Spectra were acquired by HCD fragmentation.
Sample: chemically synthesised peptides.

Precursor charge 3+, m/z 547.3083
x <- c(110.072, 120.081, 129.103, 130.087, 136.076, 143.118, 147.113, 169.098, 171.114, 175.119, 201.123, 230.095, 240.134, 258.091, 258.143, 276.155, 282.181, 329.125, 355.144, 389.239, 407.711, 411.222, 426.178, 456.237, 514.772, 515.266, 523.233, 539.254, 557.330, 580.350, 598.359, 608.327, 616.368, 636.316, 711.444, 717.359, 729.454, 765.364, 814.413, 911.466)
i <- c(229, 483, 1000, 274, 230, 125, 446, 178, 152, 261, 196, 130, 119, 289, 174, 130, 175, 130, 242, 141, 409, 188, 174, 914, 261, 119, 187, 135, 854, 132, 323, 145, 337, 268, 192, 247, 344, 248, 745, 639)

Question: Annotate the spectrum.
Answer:
  129.103 y(1)-H2O
  130.087 y(1)-NH3
  147.113 y(1)
  169.098 internal PA
  201.123 internal TV
  230.095 internal PC[Carbamidomethyl]-CO
  258.091 internal PC[Carbamidomethyl]
  258.143 y(2)-H2O
  276.155 y(2)
  282.181 internal PAL
  355.144 internal PPC[Carbamidomethyl]
  389.239 y(3)
  407.711 y(7)²⁺
  411.222 internal PALE
  426.178 internal PC[Carbamidomethyl]PA
  456.237 y(8)²⁺
  523.233 internal PPC[Carbamidomethyl]PA
  557.330 y(5)
  598.359 b(6)-H2O
  616.368 b(6)
  636.316 internal PPC[Carbamidomethyl]PAL
  711.444 b(7)-H2O
  717.359 y(6)
  729.454 b(7)
  814.413 y(7)
  911.466 y(8)

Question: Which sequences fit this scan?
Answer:
1. KTVVSTLPPC[Carbamidomethyl]PALEK - secure, 99%

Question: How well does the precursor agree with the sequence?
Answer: Error +1.0 ppm vs. calculated m/z 547.3078.

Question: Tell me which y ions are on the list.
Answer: y1, y2, y3, y5, y6, y7 and y8.

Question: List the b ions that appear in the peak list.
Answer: b6 and b7.